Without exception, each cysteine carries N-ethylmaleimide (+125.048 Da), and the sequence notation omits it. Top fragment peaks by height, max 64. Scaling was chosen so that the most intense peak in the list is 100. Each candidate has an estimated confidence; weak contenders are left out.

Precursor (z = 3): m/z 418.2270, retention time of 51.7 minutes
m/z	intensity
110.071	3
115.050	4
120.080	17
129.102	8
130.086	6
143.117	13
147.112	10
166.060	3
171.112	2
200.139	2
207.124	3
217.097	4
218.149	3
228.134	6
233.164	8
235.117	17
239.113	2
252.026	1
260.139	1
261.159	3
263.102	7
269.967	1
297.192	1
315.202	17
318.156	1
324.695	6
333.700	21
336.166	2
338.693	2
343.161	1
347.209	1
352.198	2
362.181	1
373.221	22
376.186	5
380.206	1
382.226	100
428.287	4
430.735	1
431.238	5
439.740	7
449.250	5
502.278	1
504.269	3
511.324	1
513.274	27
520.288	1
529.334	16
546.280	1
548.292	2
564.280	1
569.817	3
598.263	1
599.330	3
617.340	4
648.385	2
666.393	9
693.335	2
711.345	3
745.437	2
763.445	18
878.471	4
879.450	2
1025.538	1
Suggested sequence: GGLFDPHTLPAK (firm)
Mods: none; Chemical formula: C58H89N15O16; Monoisotopic mass: 1251.6612 Da; Precursor mass error: -1.6 ppm; From protein: BY PROTMAP: gi|472587548|gb|EMS25044.1| protein of GFA family [Rhodosporidium toruloides NP11] gi|647398596|emb|CDR42637.1| RHTO0S07e02432g1_1 [Rhodosporidium toruloides] (FGENESH: predicted gene_7.46, A0A0K3CH05); Organism: Rhodotorula toruloides; Measured neutral mass: 1251.659 Da
Peak assignments: 382.226 y7²⁺, 513.274 y9²⁺, 373.221 y7-H2O²⁺, 333.700 y6²⁺, 763.445 y7, 235.117 internal PH, 315.202 y3, 120.080 imm. F, 529.334 y5, 143.117 internal GL-CO, 147.112 y1, 666.393 y6, 129.102 y1-H2O, 233.164 internal LF-CO, 439.740 y8²⁺, 263.102 internal FD, 130.086 y1-NH3, 324.695 y6-H2O²⁺, 228.134 b3, 449.250 internal PHTL, 376.186 internal LFD, 428.287 y4, 878.471 y8, 115.050 b2, 617.340 internal PHTLPA, 569.817 y10²⁺, 110.071 imm. H, 218.149 y2, 504.269 y9-H2O²⁺, 207.124 internal PH-CO, 261.159 internal LF, 336.166 internal PHT, 200.139 a3, 171.112 internal GL, 352.198 internal HTL, 239.113 internal HT, 648.385 y6-H2O, 745.437 y7-H2O, 511.324 y5-H2O, 318.156 internal PHT-H2O, 430.735 y8-H2O²⁺, 297.192 y3-H2O, 1025.538 y9

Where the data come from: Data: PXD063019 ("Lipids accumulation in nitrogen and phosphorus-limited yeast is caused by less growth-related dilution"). Organisms in this study: Yarrowia lipolytica and Rhodotorula toruloides. Recorded for this sample: strain: IFO0880; material: cells; method: label-free data-dependent acquisition, Orbitrap Fusion Lumos. Proteins were proteolysed with trypsin. Frag. method: HCD.